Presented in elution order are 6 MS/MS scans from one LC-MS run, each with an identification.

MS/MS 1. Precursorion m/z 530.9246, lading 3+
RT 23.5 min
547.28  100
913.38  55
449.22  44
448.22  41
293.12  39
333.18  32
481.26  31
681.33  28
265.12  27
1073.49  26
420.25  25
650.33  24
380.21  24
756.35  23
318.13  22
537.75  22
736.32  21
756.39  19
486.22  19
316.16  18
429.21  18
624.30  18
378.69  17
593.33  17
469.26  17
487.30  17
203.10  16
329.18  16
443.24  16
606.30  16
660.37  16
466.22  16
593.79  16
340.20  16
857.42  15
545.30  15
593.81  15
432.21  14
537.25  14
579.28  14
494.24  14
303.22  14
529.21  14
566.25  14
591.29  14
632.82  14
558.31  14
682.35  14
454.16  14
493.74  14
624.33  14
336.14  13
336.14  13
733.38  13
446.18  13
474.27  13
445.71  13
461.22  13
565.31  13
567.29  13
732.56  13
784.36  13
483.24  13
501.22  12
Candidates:
1. ETARPSC[Carbamidomethyl]EIVDGTR: 90%
Modifications: carbamidomethylation on C7
Error: +3.3 ppm
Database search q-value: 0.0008
Protein: Golgi-specific brefeldin A-resistance guanine nucleotide exchange factor 1 (GBF1, Q92538)
Fragment matches:
a2 203.10
y3-NH3 316.16
y3 333.18
y4 448.22
y8-H2O^2+ 466.22
int. RPSC[Carbamidomethyl] 501.22
y5 547.28
b6-H2O 624.30
y6 660.37
b8-H2O 913.38

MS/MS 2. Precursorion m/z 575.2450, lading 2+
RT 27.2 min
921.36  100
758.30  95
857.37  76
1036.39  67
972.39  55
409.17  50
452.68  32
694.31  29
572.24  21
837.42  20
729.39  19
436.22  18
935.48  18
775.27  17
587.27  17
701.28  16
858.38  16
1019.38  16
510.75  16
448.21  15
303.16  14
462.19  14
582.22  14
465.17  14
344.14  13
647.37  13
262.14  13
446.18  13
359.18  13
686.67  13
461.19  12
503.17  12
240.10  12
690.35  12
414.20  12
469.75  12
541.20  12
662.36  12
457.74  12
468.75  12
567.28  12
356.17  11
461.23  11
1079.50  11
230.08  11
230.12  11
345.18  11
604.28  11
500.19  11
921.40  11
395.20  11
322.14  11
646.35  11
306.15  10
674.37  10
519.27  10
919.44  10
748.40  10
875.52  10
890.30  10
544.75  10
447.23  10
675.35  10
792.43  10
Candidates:
1. IDYGEYM[Oxidation]DK: 99%
Modifications: oxidation on M7
Error: +5.1 ppm
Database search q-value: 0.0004
Protein: Single-stranded DNA-binding protein, mitochondrial (SSBP1, Q04837)
Fragment matches:
y2 262.14
y3-CH4SO 345.18
y3 409.17
y7-NH3^2+ 452.68
y7^2+ 461.19
y4 572.24
y5 701.28
y6 758.30
y7-CH4SO 857.37
y7 921.36
y8 1036.39

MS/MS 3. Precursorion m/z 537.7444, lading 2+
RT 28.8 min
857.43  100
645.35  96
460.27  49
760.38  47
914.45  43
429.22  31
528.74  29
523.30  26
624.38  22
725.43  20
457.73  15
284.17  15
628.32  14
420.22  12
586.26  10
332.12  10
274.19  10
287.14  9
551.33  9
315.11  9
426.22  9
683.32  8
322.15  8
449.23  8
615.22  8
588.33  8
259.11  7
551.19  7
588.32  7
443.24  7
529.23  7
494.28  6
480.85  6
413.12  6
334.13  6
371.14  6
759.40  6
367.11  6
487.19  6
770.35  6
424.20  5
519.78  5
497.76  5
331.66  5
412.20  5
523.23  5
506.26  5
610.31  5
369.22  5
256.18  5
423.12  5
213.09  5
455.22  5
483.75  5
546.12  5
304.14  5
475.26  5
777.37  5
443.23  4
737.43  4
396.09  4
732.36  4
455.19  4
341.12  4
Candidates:
1. C[Carbamidomethyl]GPDGQWVR: 99%
Modifications: carbamidomethylation on C1
Error: +2.8 ppm
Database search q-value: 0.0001
Protein: Glucagon receptor (GCGR, P47871)
Fragment matches:
y2-H2O 256.18
y2 274.19
b3 315.11
y7^2+ 429.22
y3-NH3 443.24
y8^2+ 457.73
y3 460.27
int. DGQW 487.19
parent-H2O^2+ 528.74
parent-NH3^2+ 529.23
y4 588.32
b6 615.22
y5-NH3 628.32
y5 645.35
y6 760.38
y7 857.43
y8 914.45

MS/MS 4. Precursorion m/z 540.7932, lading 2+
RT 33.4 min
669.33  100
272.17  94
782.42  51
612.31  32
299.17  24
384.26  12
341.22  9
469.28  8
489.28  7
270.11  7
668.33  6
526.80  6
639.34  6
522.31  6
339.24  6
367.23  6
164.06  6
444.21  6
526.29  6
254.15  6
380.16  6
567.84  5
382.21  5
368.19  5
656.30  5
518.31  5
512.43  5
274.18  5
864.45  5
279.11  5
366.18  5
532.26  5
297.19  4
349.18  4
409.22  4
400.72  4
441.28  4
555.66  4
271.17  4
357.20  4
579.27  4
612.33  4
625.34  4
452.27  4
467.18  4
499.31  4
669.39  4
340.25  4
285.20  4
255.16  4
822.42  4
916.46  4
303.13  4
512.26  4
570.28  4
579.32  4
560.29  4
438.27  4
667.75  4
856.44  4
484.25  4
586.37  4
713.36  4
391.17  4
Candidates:
1. AGGLLGAGPDPR: 90%
Modifications: none
Error: -0.5 ppm
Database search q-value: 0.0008
Protein: Decreased expression in renal and prostate cancer protein (DERPC, P0CG12)
Fragment matches:
int. GPD 270.11
y2 272.17
b4 299.17
int. GGLL 341.22
a6 441.28
b6 469.28
y4 484.25
b8-H2O 579.32
y6 612.31
y7 669.33
y8 782.42

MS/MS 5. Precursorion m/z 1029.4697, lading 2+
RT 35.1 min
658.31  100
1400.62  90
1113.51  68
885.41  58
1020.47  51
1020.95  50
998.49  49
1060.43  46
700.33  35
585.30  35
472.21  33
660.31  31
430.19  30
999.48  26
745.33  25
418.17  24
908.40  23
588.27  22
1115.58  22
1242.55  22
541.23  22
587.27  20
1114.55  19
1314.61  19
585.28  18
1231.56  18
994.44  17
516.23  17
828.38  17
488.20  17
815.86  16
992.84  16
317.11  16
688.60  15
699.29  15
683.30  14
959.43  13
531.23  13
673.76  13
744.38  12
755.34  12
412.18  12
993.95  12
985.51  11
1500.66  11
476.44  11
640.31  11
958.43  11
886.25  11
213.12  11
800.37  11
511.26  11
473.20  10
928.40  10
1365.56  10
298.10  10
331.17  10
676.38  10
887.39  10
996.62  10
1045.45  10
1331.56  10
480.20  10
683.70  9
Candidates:
1. AATGEEVSAEDLGGADLHC[Carbamidomethyl]R: 99%
Modifications: carbamidomethylation on C19
Error: +6.2 ppm
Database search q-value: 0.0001
Protein: Methylcrotonoyl-CoA carboxylase beta chain, mitochondrial (MCCC2, Q9HCC0)
Fragment matches:
b5-H2O 412.18
b5 430.19
y3 472.21
b6-H2O 541.23
y4 585.30
b7 658.31
y5-NH3 683.30
y5 700.33
b8 745.33
y7 828.38
y8 885.41
y18^2+ 958.43
y19^2+ 993.95
y19^2+ M+1 994.44
y9 998.49
parent-H2O^2+ 1020.47
parent-NH3^2+ 1020.95
b11 1060.43
y10 1113.51
y11 1242.55
y13 1400.62

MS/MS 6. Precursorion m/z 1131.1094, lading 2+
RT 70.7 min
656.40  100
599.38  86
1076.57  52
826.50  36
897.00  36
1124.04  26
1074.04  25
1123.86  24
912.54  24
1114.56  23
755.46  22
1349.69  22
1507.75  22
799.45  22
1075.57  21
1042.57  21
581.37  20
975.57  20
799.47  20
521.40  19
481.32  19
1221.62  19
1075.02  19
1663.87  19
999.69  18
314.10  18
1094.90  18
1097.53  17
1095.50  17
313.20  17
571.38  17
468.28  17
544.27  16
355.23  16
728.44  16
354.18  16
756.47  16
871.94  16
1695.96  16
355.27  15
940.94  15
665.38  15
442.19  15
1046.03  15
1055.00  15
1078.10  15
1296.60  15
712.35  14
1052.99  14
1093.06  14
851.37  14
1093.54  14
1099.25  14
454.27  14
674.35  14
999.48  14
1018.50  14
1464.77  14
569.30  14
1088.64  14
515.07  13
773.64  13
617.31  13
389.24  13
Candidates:
1. LVVSSLEALESC[Carbamidomethyl]FAVGPIIEK: 90%
Modifications: carbamidomethylation on C12
Error: +0.8 ppm
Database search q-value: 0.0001
Protein: E3 ubiquitin-protein ligase UBR4 (UBR4, Q5T4S7)
Fragment matches:
y3 389.24
b5-H2O 468.28
a6 571.38
b6-H2O 581.37
b6 599.38
y6 656.40
y7 755.46
b8 799.45
y8 826.50
b9 912.54
y12 1349.69

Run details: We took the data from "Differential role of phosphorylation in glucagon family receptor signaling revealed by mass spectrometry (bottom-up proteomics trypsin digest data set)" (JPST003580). The biological material was derived from Homo sapiens. The sample: strain: FreeStyle 293-F; material: cells; treatment: glucagon (1-29); dose: 1 µM; time: 10 min. Cleaved with trypsin.